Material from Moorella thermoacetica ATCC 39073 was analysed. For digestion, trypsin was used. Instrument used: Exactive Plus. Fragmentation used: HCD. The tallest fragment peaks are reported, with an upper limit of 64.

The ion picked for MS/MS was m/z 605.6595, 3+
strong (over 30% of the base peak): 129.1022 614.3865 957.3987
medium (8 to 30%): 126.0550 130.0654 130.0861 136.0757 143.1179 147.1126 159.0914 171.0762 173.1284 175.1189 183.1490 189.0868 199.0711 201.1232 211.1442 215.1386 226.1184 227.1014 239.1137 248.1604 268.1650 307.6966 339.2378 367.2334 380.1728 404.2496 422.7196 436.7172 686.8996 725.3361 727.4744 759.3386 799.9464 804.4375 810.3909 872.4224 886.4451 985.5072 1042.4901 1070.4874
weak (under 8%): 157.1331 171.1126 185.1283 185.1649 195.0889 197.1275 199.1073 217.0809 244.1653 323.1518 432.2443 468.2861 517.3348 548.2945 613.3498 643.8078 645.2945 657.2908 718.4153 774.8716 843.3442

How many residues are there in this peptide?
Residues: 16.

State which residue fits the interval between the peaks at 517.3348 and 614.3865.
A difference of 97.0517 is observed; it matches proline (P), residue mass 97.0528.

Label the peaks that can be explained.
{"y_1": 147.1126, "y_2": 248.1604, "y_4": 404.2496, "y_5": 517.3348, "y_6": 614.3865, "y_6++": 307.6966, "y_7": 727.4744, "y_12++": 686.8996, "y_14++": 799.9464, "b_2": 217.0809, "y_1-H2O": 129.1022, "y_1-NH3": 130.0861, "b_2-H2O": 199.0711, "b_8-H2O": 957.3987, "b_9-H2O": 1070.4874, "a_2": 189.0868, "int. PLG": 268.1650, "int. PLGV": 367.2334, "int. PEFRD": 645.2945, "int. PEFRDN": 759.3386}

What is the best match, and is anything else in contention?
{"ESPEFRDNILPLGVTK": "near certain, 99%"}

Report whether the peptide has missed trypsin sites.
1 skipped, after R6.